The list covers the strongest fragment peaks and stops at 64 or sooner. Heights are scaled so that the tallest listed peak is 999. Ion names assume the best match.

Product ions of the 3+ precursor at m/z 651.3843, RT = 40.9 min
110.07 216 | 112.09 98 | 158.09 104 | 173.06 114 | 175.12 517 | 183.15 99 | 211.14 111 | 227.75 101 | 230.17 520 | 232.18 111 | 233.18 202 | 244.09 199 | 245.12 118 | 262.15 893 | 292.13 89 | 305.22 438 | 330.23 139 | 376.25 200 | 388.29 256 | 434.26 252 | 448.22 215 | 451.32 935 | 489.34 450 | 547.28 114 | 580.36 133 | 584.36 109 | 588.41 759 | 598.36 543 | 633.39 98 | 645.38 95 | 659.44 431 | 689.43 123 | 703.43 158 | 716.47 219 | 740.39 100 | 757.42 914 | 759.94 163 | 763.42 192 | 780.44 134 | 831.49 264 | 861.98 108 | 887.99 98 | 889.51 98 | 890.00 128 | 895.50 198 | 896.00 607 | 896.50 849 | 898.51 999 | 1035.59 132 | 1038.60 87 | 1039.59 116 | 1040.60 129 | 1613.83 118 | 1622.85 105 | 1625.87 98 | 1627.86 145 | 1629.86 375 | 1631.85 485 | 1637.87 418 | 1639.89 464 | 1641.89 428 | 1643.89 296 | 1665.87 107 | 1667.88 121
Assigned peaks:
112.09,immonium R-17
158.09,y1-17
175.12,y1
245.12,y2-17
262.15,y2
305.22,whole tag
434.26,b1
448.22,y4
547.28,y5
598.36,b5^2
645.38,prec-18^3
703.43,b7^2
740.39,y7-17
757.42,y7
759.94,y11^2
763.42,b4
889.51,b11^2
890.00,b11^2 M+1
Sequence: [TMTpro]-ESELK[TMTpro]PLVGESR 0.99
Formula: C73[13C]14H148N18[15N]4O27 | Precursor error: +3.9 ppm | Bonds covered: 7 of 11 | Source protein: Intermembrane lipid transfer protein VPS13C (VPS13C, Q709C8) | Protein positions: 1569-1580 | Species: Homo sapiens | Observed mass: 1951.131 Da | Order taken from the database: S2-L4, P6-L7, G9-E10

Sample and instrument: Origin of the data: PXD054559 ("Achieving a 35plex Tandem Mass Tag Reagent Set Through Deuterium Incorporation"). Sample source (organism): Homo sapiens. Experimental condition: material: cells. The peptides result from digestion with trypsin. Fragment ions were generated by HCD.